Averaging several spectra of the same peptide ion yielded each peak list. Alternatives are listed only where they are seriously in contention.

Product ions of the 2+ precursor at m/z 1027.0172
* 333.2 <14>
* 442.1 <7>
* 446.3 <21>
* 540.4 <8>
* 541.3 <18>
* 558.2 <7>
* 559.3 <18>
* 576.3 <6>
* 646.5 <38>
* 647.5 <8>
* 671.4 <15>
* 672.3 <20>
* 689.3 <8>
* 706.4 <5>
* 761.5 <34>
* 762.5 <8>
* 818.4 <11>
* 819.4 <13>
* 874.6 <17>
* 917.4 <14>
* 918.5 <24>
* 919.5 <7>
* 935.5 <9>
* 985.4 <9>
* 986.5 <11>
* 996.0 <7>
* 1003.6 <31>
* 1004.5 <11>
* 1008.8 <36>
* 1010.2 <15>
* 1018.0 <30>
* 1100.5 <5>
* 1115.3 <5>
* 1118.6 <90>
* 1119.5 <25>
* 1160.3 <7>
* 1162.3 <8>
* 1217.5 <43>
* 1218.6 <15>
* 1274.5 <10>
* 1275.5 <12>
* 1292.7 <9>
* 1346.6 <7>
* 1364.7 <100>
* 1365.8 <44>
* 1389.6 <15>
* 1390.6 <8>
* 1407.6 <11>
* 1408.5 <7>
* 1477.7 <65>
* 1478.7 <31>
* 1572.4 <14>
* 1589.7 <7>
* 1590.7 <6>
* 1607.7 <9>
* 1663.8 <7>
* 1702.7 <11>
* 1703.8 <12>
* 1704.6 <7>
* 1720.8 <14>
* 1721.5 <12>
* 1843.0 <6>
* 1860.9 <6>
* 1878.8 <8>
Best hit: QTC[+57.0215]SVIFVDEIDSILSAR (0.99)
PTMs: carbamidomethylation on C3 | Explained intensity: 85% | Cleavages seen: 12 of 17 | Protein: ATPase-like fidgetin (alf1, O43078) | Residues: 470-487 | Stretches of unproven order: Q1-C3, S4-V5, S13-I14, S16-A17
Labelled peaks: y12 1364.7, y10 1118.6, y13 1477.7, y12 13C 1365.8, y11 1217.5, y6 646.5, y7 761.5, y13 13C 1478.7, y9 1003.6, precursor-H2O++ 1018.0, y10 13C 1119.5, b8-NH3 918.5, y4 446.3, b6-NH3 672.3, y5 or b5-NH3 559.3, y5-H2O 541.3, y8 874.6, y11 13C 1218.6, b6-H2O 671.4, b12-H2O 1389.6, b8-H2O 917.4, y3 333.2, b15 1720.8, b7-NH3 819.4, b11-NH3 1275.5, y9 13C 1004.5, b7-H2O 818.4, b12 1407.6, b15-H2O 1702.7, y9-NH3 986.5, b11-H2O 1274.5, b8 935.5, b14 1607.7, b11 1292.7, y9-H2O 985.4, y6 13C 647.5, y7 13C 762.5, b6 689.3, b17 1878.8, b5-H2O 558.2, y15 1663.8, b14-H2O 1589.7, b12 13C 1408.5, y12-H2O 1346.6, b8-NH3 13C 919.5, b17-H2O 1860.9, b5 576.3, y10-H2O 1100.5

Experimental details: Sample: Schizosaccharomyces pombe. These are CID spectra. The fragment scans are low resolution (about ±0.5 m/z).